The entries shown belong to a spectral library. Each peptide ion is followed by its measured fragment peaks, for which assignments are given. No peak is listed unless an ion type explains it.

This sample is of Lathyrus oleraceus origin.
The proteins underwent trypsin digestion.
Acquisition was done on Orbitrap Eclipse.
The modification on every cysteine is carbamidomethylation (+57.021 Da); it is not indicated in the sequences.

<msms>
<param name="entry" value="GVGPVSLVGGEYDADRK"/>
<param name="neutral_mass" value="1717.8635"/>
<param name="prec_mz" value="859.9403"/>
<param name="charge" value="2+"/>
<msms>
<peak mz="127.086" intensity="5" ion="internal GP-28"/>
<peak mz="129.102" intensity="12" ion="a2"/>
<peak mz="155.081" intensity="7" ion="internal GP"/>
<peak mz="169.133" intensity="10" ion="internal PV-28"/>
<peak mz="197.128" intensity="3" ion="internal PV"/>
<peak mz="254.150" intensity="8" ion="internal VGP"/>
<peak mz="284.161" intensity="3" ion="internal PVS"/>
<peak mz="303.214" intensity="13" ion="y2"/>
<peak mz="311.171" intensity="4" ion="b4"/>
<peak mz="341.184" intensity="4" ion="internal GPVS"/>
<peak mz="382.245" intensity="11" ion="a5"/>
<peak mz="397.246" intensity="3" ion="internal PVSL"/>
<peak mz="410.241" intensity="6" ion="b5"/>
<peak mz="489.279" intensity="15" ion="y4"/>
<peak mz="582.363" intensity="4" ion="a7"/>
<peak mz="592.348" intensity="8" ion="b7-18"/>
<peak mz="604.309" intensity="4" ion="y5"/>
<peak mz="610.358" intensity="8" ion="b7"/>
<peak mz="655.324" intensity="8" ion="y12^2+"/>
<peak mz="681.434" intensity="4" ion="a8"/>
<peak mz="691.418" intensity="5" ion="b8-18"/>
<peak mz="709.423" intensity="4" ion="b8"/>
<peak mz="753.386" intensity="14" ion="y14^2+"/>
<peak mz="767.369" intensity="9" ion="y6"/>
<peak mz="772.888" intensity="5" ion="y15-18^2+"/>
<peak mz="781.897" intensity="35" ion="y15^2+"/>
<peak mz="850.933" intensity="4" ion="p-18^2+"/>
<peak mz="896.419" intensity="4" ion="y7"/>
<peak mz="953.434" intensity="22" ion="y8"/>
<peak mz="992.442" intensity="5" ion="y9-18"/>
<peak mz="1010.456" intensity="100" ion="y9"/>
<peak mz="1091.515" intensity="4" ion="y10-18"/>
<peak mz="1109.525" intensity="69" ion="y10"/>
<peak mz="1222.610" intensity="26" ion="y11"/>
<peak mz="1291.626" intensity="4" ion="y12-18"/>
<peak mz="1309.640" intensity="45" ion="y12"/>
<peak mz="1408.710" intensity="5" ion="y13"/>
</msms>
</msms>
Confidence in the match: secure, 99%

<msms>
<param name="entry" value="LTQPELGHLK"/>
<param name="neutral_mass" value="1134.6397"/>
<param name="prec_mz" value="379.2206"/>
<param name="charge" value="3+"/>
<msms>
<peak mz="84.044" intensity="31" ion="immonium E-18"/>
<peak mz="84.080" intensity="21" ion="immonium K-17"/>
<peak mz="86.096" intensity="100" ion="immonium L/I"/>
<peak mz="101.071" intensity="17" ion="immonium Q"/>
<peak mz="102.055" intensity="13" ion="immonium E"/>
<peak mz="110.071" intensity="24" ion="immonium H"/>
<peak mz="129.102" intensity="33" ion="y1-18"/>
<peak mz="130.086" intensity="23" ion="y1-17"/>
<peak mz="147.113" intensity="36" ion="y1"/>
<peak mz="167.092" intensity="8" ion="internal GH-28"/>
<peak mz="187.144" intensity="30" ion="a2"/>
<peak mz="195.088" intensity="18" ion="internal GH"/>
<peak mz="197.128" intensity="17" ion="b2-18"/>
<peak mz="199.107" intensity="17" ion="internal PE-28"/>
<peak mz="209.092" intensity="15" ion="internal PE-18"/>
<peak mz="212.103" intensity="7" ion="internal TQ-18"/>
<peak mz="215.139" intensity="13" ion="b2"/>
<peak mz="223.155" intensity="8" ion="internal HL-28"/>
<peak mz="227.103" intensity="17" ion="internal PE"/>
<peak mz="230.113" intensity="28" ion="internal TQ"/>
<peak mz="251.150" intensity="14" ion="internal HL"/>
<peak mz="260.197" intensity="25" ion="y2"/>
<peak mz="308.172" intensity="45" ion="internal LGH"/>
<peak mz="325.188" intensity="11" ion="b3-18"/>
<peak mz="339.701" intensity="7" ion="y6-18^2+"/>
<peak mz="421.257" intensity="12" ion="internal LGHL"/>
<peak mz="437.215" intensity="11" ion="internal ELGH"/>
<peak mz="452.257" intensity="17" ion="y8-18^2+"/>
<peak mz="452.752" intensity="9" ion="y8-17^2+"/>
<peak mz="454.278" intensity="45" ion="y4"/>
<peak mz="534.268" intensity="40" ion="internal PELGH"/>
<peak mz="567.362" intensity="51" ion="y5"/>
<peak mz="647.352" intensity="22" ion="internal PELGHL"/>
<peak mz="678.394" intensity="19" ion="y6-18"/>
<peak mz="696.404" intensity="34" ion="y6"/>
<peak mz="793.457" intensity="80" ion="y7"/>
</msms>
</msms>
Confidence in the match: secure, 99%

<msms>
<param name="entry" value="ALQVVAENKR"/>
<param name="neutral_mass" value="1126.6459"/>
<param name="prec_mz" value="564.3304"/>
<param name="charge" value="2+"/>
<msms>
<peak mz="84.044" intensity="15" ion="immonium E-18"/>
<peak mz="86.096" intensity="6" ion="immonium L/I"/>
<peak mz="101.071" intensity="18" ion="immonium Q"/>
<peak mz="157.133" intensity="36" ion="a2"/>
<peak mz="175.119" intensity="13" ion="y1"/>
<peak mz="185.129" intensity="13" ion="b2"/>
<peak mz="200.139" intensity="8" ion="internal QV-28"/>
<peak mz="228.135" intensity="5" ion="internal QV"/>
<peak mz="242.150" intensity="8" ion="internal LQ"/>
<peak mz="303.215" intensity="3" ion="y2"/>
<peak mz="313.188" intensity="42" ion="b3"/>
<peak mz="341.219" intensity="2" ion="internal LQV"/>
<peak mz="358.707" intensity="5" ion="y6^2+"/>
<peak mz="384.260" intensity="3" ion="a4"/>
<peak mz="408.241" intensity="3" ion="y7^2+"/>
<peak mz="412.256" intensity="16" ion="b4"/>
<peak mz="417.257" intensity="9" ion="y3"/>
<peak mz="463.265" intensity="33" ion="y8-18^2+"/>
<peak mz="463.757" intensity="34" ion="y8-17^2+"/>
<peak mz="472.270" intensity="21" ion="y8^2+"/>
<peak mz="528.812" intensity="9" ion="y9^2+"/>
<peak mz="529.278" intensity="3" ion="y4-17"/>
<peak mz="546.299" intensity="19" ion="y4"/>
<peak mz="555.817" intensity="2" ion="p-17^2+"/>
<peak mz="600.310" intensity="3" ion="y5-17"/>
<peak mz="617.336" intensity="66" ion="y5"/>
<peak mz="699.379" intensity="3" ion="y6-17"/>
<peak mz="716.404" intensity="100" ion="y6"/>
<peak mz="798.446" intensity="3" ion="y7-17"/>
<peak mz="815.472" intensity="79" ion="y7"/>
<peak mz="926.503" intensity="11" ion="y8-17"/>
<peak mz="943.529" intensity="31" ion="y8"/>
</msms>
</msms>
Confidence in the match: secure, 99%

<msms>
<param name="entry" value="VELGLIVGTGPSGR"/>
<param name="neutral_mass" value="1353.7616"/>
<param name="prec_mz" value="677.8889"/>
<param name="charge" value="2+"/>
<msms>
<peak mz="143.118" intensity="2" ion="internal LG-28"/>
<peak mz="171.113" intensity="3" ion="internal LG"/>
<peak mz="175.119" intensity="4" ion="y1"/>
<peak mz="201.123" intensity="18" ion="a2"/>
<peak mz="229.118" intensity="31" ion="b2"/>
<peak mz="270.181" intensity="2" ion="internal IVG"/>
<peak mz="284.197" intensity="12" ion="internal LGL"/>
<peak mz="300.156" intensity="4" ion="internal ELG"/>
<peak mz="342.203" intensity="6" ion="b3"/>
<peak mz="371.230" intensity="3" ion="a4"/>
<peak mz="383.266" intensity="7" ion="internal GLIV"/>
<peak mz="397.281" intensity="4" ion="internal LGLI"/>
<peak mz="399.224" intensity="15" ion="b4"/>
<peak mz="413.240" intensity="11" ion="internal ELGL"/>
<peak mz="416.226" intensity="6" ion="y4"/>
<peak mz="473.247" intensity="16" ion="y5"/>
<peak mz="484.314" intensity="12" ion="a5"/>
<peak mz="494.299" intensity="3" ion="b5-18"/>
<peak mz="512.309" intensity="18" ion="b5"/>
<peak mz="574.295" intensity="13" ion="y6"/>
<peak mz="597.398" intensity="4" ion="a6"/>
<peak mz="613.306" intensity="4" ion="y7-18"/>
<peak mz="614.292" intensity="2" ion="y7-17"/>
<peak mz="625.393" intensity="9" ion="b6"/>
<peak mz="631.317" intensity="84" ion="y7"/>
<peak mz="712.372" intensity="5" ion="y8-18"/>
<peak mz="713.361" intensity="2" ion="y8-17"/>
<peak mz="730.385" intensity="100" ion="y8"/>
<peak mz="825.459" intensity="2" ion="y9-18"/>
<peak mz="843.469" intensity="71" ion="y9"/>
<peak mz="956.552" intensity="15" ion="y10"/>
<peak mz="1013.573" intensity="43" ion="y11"/>
<peak mz="1126.656" intensity="22" ion="y12"/>
</msms>
</msms>
Confidence in the match: secure, 99%

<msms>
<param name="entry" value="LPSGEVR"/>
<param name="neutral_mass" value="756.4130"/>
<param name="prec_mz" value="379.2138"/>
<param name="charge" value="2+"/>
<msms>
<peak mz="70.065" intensity="42" ion="immonium P"/>
<peak mz="86.096" intensity="23" ion="immonium L/I"/>
<peak mz="145.061" intensity="1" ion="internal SG"/>
<peak mz="157.097" intensity="10" ion="internal PS-28"/>
<peak mz="158.092" intensity="3" ion="y1-17"/>
<peak mz="175.119" intensity="13" ion="y1"/>
<peak mz="183.149" intensity="6" ion="a2"/>
<peak mz="185.092" intensity="6" ion="internal PS"/>
<peak mz="211.144" intensity="3" ion="b2"/>
<peak mz="257.161" intensity="5" ion="y2-17"/>
<peak mz="274.104" intensity="6" ion="internal SGE"/>
<peak mz="274.188" intensity="30" ion="y2"/>
<peak mz="313.667" intensity="1" ion="y6-18^2+"/>
<peak mz="322.672" intensity="39" ion="y6^2+"/>
<peak mz="371.157" intensity="5" ion="internal PSGE"/>
<peak mz="373.172" intensity="2" ion="internal SGEV"/>
<peak mz="403.230" intensity="2" ion="y3"/>
<peak mz="443.226" intensity="1" ion="y4-17"/>
<peak mz="460.252" intensity="24" ion="y4"/>
<peak mz="470.226" intensity="2" ion="internal PSGEV"/>
<peak mz="529.273" intensity="4" ion="y5-18"/>
<peak mz="530.257" intensity="3" ion="y5-17"/>
<peak mz="547.283" intensity="100" ion="y5"/>
<peak mz="626.325" intensity="2" ion="y6-18"/>
<peak mz="627.310" intensity="2" ion="y6-17"/>
<peak mz="644.336" intensity="31" ion="y6"/>
</msms>
</msms>
Confidence in the match: secure, 99%

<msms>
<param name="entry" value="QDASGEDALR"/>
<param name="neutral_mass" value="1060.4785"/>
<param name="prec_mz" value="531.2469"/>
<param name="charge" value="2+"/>
<msms>
<peak mz="84.044" intensity="11" ion="immonium E-18"/>
<peak mz="86.096" intensity="10" ion="immonium L/I"/>
<peak mz="101.071" intensity="5" ion="a1"/>
<peak mz="131.081" intensity="6" ion="internal AS-28"/>
<peak mz="141.066" intensity="3" ion="internal AS-18"/>
<peak mz="145.061" intensity="2" ion="internal SG"/>
<peak mz="158.092" intensity="3" ion="y1-17"/>
<peak mz="159.076" intensity="5" ion="internal AS"/>
<peak mz="175.119" intensity="20" ion="y1"/>
<peak mz="187.071" intensity="3" ion="internal DA"/>
<peak mz="216.098" intensity="5" ion="a2"/>
<peak mz="226.082" intensity="17" ion="b2-18"/>
<peak mz="227.066" intensity="10" ion="b2-17"/>
<peak mz="244.093" intensity="13" ion="b2"/>
<peak mz="274.103" intensity="3" ion="internal DAS"/>
<peak mz="288.203" intensity="5" ion="y2"/>
<peak mz="297.119" intensity="6" ion="b3-18"/>
<peak mz="298.103" intensity="8" ion="b3-17"/>
<peak mz="315.130" intensity="6" ion="b3"/>
<peak mz="359.240" intensity="26" ion="y3"/>
<peak mz="374.185" intensity="3" ion="y7^2+"/>
<peak mz="385.135" intensity="6" ion="b4-17"/>
<peak mz="442.158" intensity="2" ion="b5-17"/>
<peak mz="474.267" intensity="27" ion="y4"/>
<peak mz="522.241" intensity="100" ion="p-18^2+"/>
<peak mz="585.298" intensity="3" ion="y5-18"/>
<peak mz="603.310" intensity="18" ion="y5"/>
<peak mz="642.319" intensity="5" ion="y6-18"/>
<peak mz="660.330" intensity="69" ion="y6"/>
<peak mz="685.241" intensity="6" ion="b7-18"/>
<peak mz="729.352" intensity="6" ion="y7-18"/>
<peak mz="747.361" intensity="55" ion="y7"/>
<peak mz="756.280" intensity="3" ion="b8-18"/>
<peak mz="800.391" intensity="3" ion="y8-18"/>
<peak mz="818.398" intensity="48" ion="y8"/>
<peak mz="933.425" intensity="14" ion="y9"/>
</msms>
</msms>
Confidence in the match: secure, 99%